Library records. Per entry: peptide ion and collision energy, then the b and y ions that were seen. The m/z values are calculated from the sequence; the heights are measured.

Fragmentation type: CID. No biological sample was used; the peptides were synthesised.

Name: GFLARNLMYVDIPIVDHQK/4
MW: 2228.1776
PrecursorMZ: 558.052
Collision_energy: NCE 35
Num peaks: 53
176.424 1 y4(3+)
205.097 9 b2
247.141 1 y6(3+)
264.132 1 y4(2+)
273.163 3 b5(2+)
275.171 1 y2
313.666 1 y5(2+)
317.187 1 y8(3+)
318.181 6 b3
330.185 1 b6(2+)
370.208 1 y6(2+)
386.727 20 b7(2+)
388.552 6 y10(3+)
412.230 1 y3
418.735 7 y7(2+)
442.907 35 y11(3+)
452.247 50 b8(2+)
475.277 5 y8(2+)
486.587 11 y12(3+)
524.281 1 y13(3+)
527.257 2 y4
532.790 30 y9(2+)
545.319 6 b5
582.325 42 y10(2+)
583.313 11 b10(2+)
614.329 8 y15(3+)
626.326 3 y5
640.826 4 b11(2+)
652.345 1 b17(3+)
659.362 3 b6
663.856 100 y11(2+)
697.368 2 b12(2+)
724.726 1 y18(3+)
729.376 45 y12(2+)
739.410 1 y6
772.446 10 b7
785.919 1 y13(2+)
802.437 1 b14(2+)
836.462 9 y7
842.940 1 y14(2+)
851.971 1 b15(2+)
903.487 9 b8
909.485 1 b16(2+)
949.547 1 y8
956.509 1 y16(2+)
978.014 1 b17(2+)
1013.051 1 y17(2+)
1064.573 1 y9
1066.550 1 b9
1163.642 1 y10
1165.619 1 b10
1280.646 1 b11
1393.730 1 b12

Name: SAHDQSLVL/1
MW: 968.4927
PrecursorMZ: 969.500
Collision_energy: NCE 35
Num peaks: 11
296.135 1 b3
411.162 2 b4
431.286 1 y4
539.221 6 b5
559.345 1 y5
626.253 6 b6
674.372 1 y6
739.337 32 b7
811.431 11 y7
838.405 100 b8
882.468 1 y8

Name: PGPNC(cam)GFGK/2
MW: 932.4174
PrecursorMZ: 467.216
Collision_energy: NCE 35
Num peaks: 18
147.113 3 y1
155.081 12 b2
204.134 14 y2
252.134 1 b3
341.652 1 y6(2+)
351.203 6 y3
366.177 11 b4
390.179 100 y7(2+)
408.224 11 y4
418.690 27 y8(2+)
526.208 3 b5
568.255 17 y5
583.229 5 b6
682.298 9 y6
730.298 19 b7
779.350 62 y7
787.319 7 b8
836.372 57 y8

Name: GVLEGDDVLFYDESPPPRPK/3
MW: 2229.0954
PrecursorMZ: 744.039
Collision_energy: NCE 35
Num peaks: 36
244.166 1 y2
270.181 5 b3
346.216 1 y6(2+)
389.732 1 y7(2+)
399.224 5 b4
400.267 1 y3
454.253 1 y8(2+)
456.245 1 b5
497.319 3 y4
511.767 1 y9(2+)
571.272 1 b6
593.299 1 y10(2+)
594.372 1 y5
666.833 1 y11(2+)
686.299 6 b7
691.425 1 y6
723.375 3 y12(2+)
772.909 2 y13(2+)
778.457 1 y7
785.368 1 b8
830.422 3 y14(2+)
887.936 8 y15(2+)
898.452 1 b9
907.500 1 y8
916.447 100 y16(2+)
980.968 77 y17(2+)
993.976 1 b18(2+)
1022.527 1 y9
1037.510 80 y18(2+)
1042.502 1 b19(2+)
1045.520 1 b10
1087.044 1 y19(2+)
1185.590 1 y10
1208.583 1 b11
1323.610 1 b12
1332.658 1 y11